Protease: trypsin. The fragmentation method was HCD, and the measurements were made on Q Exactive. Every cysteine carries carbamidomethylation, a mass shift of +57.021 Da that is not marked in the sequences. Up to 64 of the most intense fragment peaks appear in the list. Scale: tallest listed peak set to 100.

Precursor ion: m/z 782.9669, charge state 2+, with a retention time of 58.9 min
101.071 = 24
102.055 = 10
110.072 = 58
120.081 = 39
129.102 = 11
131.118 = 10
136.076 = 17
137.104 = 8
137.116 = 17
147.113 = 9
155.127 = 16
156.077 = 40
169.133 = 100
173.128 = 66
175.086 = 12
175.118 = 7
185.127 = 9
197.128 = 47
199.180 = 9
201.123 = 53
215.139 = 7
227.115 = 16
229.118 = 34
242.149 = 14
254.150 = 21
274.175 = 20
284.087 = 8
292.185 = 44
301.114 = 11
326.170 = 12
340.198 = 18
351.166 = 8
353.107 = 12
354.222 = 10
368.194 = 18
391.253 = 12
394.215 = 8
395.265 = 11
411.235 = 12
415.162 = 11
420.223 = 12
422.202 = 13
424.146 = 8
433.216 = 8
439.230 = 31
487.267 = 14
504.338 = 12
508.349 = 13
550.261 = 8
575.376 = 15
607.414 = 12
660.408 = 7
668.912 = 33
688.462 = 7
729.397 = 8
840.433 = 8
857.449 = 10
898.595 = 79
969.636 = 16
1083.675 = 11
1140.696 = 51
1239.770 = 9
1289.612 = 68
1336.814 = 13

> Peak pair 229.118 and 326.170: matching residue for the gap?
The gap is 97.052, which matches proline (P), residue mass 97.053.

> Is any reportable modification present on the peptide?
Yes, it bears a heavy SILAC label on K15.

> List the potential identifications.
VEPVGNAPLLALVHK(+8), probability 0.99

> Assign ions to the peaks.
| m/z | ion |
|---|---|
| 102.06 | Imm-E |
| 110.07 | Imm-H |
| 137.12 | y1-H2O+ |
| 155.13 | y1+ |
| 201.12 | a2+ |
| 229.12 | b2+ |
| 254.15 | PVG internal |
| 274.18 | y2-H2O+ |
| 292.19 | y2+ |
| 326.17 | b3+ |
| 368.19 | PVGN internal |
| 391.25 | y3+ |
| 395.27 | APLL internal |
| 439.23 | PVGNA internal |
| 504.34 | y4+ |
| 508.35 | PLLAL internal |
| 575.38 | y5+ |
| 607.41 | PLLALV internal |
| 668.91 | y13++ |
| 688.46 | y6+ |
| 898.60 | y8+ |
| 969.64 | y9+ |
| 1083.68 | y10+ |
| 1140.70 | y11+ |
| 1239.77 | y12+ |
| 1336.81 | y13+ |

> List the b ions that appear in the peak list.
b2 and b3.

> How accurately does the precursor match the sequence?
The m/z should be 782.9687 in theory, so the error is -2.3 ppm.

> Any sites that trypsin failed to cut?
It has none.

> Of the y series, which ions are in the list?
y1, y2, y3, y4, y5, y6, y8, y9, y10, y11, y12 and y13.